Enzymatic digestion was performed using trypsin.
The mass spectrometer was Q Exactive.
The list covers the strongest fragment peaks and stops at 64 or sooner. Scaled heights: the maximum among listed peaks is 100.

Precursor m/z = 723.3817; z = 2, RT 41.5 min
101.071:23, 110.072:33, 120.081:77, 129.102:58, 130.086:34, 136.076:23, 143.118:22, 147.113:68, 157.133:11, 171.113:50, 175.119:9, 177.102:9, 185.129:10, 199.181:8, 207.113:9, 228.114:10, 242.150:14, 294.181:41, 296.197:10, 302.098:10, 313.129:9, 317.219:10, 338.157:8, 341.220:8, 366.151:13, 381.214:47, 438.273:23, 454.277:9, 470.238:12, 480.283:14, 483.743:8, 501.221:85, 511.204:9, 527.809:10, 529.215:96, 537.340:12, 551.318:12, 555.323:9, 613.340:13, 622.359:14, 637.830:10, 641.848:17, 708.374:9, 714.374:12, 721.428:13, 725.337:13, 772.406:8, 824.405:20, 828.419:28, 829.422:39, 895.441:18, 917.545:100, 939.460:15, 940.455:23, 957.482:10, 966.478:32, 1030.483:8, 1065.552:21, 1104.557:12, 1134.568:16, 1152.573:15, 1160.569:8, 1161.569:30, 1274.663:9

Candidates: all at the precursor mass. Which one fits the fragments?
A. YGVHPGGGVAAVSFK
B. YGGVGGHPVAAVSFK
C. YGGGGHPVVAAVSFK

Answer: C

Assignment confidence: 0.99
Identified fragments: immonium H 110.07, immonium F 120.08, y1-H2O 129.10, y1-NH3 130.09, immonium Y 136.08, int. VA-CO 143.12, y1 147.11, int. VA 171.11, int. VAA 242.15, y2 294.18, int. PVV 296.20, int. VVAA 341.22, y3 381.21, int. PVVAA 438.27, y4 480.28, b11++ 483.74, a6 501.22, b6-H2O 511.20, y10++ 527.81, b6 529.22, int. PVVAAV 537.34, y5 551.32, y13++ 613.34, y6 622.36, y14++ 641.85, precursor-H2O++ 714.37, y7 721.43, b8 725.34, b9 824.41, b10 895.44, y9 917.55, b11 966.48, b12 1065.55, b13-H2O 1134.57, b13 1152.57